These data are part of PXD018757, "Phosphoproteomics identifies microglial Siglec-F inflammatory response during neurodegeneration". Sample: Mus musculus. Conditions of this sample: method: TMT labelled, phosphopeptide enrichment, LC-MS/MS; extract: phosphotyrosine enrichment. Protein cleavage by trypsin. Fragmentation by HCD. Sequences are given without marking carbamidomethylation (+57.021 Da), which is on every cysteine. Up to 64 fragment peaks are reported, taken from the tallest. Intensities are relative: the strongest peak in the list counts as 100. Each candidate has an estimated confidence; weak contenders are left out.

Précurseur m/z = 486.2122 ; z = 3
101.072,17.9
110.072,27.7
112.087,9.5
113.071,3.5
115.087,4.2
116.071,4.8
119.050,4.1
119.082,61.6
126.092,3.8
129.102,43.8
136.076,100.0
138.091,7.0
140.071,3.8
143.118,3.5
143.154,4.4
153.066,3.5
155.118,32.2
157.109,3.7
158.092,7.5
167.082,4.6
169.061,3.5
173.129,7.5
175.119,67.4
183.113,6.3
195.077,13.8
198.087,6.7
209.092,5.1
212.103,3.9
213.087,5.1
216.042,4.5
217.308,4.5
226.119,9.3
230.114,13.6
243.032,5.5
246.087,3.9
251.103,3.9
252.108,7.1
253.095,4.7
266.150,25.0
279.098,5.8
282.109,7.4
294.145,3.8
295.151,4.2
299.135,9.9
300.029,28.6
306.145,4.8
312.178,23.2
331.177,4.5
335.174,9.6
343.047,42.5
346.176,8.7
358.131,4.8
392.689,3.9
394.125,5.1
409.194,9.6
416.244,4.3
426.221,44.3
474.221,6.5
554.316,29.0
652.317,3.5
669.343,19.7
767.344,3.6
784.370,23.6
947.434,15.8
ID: TQS(ph)IYDDKNHR
Confidence in the match: 0.99
Mods: phosphorylation on S3 | Calculated monoisotopic mass: 1455.6144 Da | Cleavages seen: 8 of 10 | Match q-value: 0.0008 | Order taken from the database: T1-Q2, S3-I4
Interpreted peaks:
101.072	Q immonium
110.072	H immonium
112.087	R-NH3 immonium
136.076	Y immonium
157.109	y1-H2O
158.092	y1-NH3
175.119	y1
212.103	b2-H2O
213.087	b2-NH3
230.114	b2
251.103	int(YD-CO)
252.108	int(NH)
279.098	int(YD)
295.151	y2-NH3
299.135	b3-H3PO4
312.178	y2
335.174	y5²⁺
392.689	y6²⁺
394.125	int(YDD)
409.194	y3-NH3
426.221	y3
474.221	y7²⁺
554.316	y4
652.317	y5-NH3
669.343	y5
767.344	y6-NH3
784.370	y6
947.434	y7